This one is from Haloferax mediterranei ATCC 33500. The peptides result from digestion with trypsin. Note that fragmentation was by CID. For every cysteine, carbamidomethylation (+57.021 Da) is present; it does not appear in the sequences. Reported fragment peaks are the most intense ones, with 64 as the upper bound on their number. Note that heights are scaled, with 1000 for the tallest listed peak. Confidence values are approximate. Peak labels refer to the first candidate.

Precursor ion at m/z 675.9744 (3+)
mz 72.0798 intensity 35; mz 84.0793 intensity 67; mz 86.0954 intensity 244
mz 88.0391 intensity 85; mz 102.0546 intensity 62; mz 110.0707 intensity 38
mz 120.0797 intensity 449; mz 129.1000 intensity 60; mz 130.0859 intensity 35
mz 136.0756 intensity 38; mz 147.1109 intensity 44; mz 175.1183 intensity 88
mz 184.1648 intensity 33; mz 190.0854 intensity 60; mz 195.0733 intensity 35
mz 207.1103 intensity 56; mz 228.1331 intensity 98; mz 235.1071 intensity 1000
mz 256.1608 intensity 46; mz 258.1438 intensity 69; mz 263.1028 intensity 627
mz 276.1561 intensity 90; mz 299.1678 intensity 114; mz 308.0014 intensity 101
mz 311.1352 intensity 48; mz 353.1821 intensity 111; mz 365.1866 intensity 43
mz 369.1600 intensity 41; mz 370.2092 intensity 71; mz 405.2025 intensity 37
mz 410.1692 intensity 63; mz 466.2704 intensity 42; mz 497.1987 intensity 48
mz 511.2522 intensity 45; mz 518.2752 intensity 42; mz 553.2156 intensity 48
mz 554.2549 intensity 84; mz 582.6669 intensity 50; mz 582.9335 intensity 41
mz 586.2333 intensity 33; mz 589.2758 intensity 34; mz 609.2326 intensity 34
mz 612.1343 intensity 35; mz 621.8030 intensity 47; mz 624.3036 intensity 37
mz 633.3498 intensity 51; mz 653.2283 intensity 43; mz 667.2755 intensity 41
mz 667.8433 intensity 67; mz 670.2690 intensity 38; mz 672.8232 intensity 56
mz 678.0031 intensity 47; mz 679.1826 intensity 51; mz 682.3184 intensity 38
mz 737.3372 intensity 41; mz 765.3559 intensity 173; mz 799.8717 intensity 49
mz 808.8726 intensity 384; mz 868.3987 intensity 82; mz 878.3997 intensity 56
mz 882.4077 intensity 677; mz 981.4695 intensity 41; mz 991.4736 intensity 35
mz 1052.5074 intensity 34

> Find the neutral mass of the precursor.
The expression (m/z − 1.00728) × 3 evaluates to 2024.901 Da.

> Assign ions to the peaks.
[(147.1109, "y1"), (276.1561, "y2"), (405.2025, "y3"), (518.2752, "y4"), (878.3997, "y8"), (621.8030, "y11²⁺"), (765.3559, "y14²⁺"), (808.8726, "y15²⁺"), (882.4077, "y16²⁺"), (263.1028, "b2"), (410.1692, "b3"), (497.1987, "b4"), (130.0859, "y1-NH3"), (258.1438, "y2-H2O"), (799.8717, "y15-H2O²⁺"), (88.0391, "a1"), (235.1071, "a2"), (84.0793, "imm(K-NH3)"), (86.0954, "imm(L/I)"), (102.0546, "imm(E)"), (110.0707, "imm(H)"), (120.0797, "imm(F)")]

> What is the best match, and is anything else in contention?
DFFSGETNHITGSDLEEK (confidence 99%)
Probably co-isolated: LNAALWQYSER (2+), giving y1 175.1183, b2 228.1331, b4 370.2092, y4 554.2549, y5 682.3184, y6 868.3987, y8 1052.5074